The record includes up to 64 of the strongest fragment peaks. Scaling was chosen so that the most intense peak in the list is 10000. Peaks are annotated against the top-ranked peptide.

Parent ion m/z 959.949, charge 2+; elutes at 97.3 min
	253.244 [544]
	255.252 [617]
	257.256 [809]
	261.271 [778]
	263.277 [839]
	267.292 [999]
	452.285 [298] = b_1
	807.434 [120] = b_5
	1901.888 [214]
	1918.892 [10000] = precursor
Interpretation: [TMTpro]-FPSGNYPSC[Carbamidomethyl]LDDSR (low, 60%)
Neutral mass: 1917.883 Da

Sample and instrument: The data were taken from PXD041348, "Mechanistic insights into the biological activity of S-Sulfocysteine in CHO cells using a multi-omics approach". Sample from Cricetulus griseus. The sample: run type: fraction series; strain: CHO-K1 GS; material: cells; extract: tryptic peptides, high pH reversed-phase fraction; fraction: fraction 2. Protease for the digest: trypsin. Tandem mass spectra were obtained on timsTOF Pro.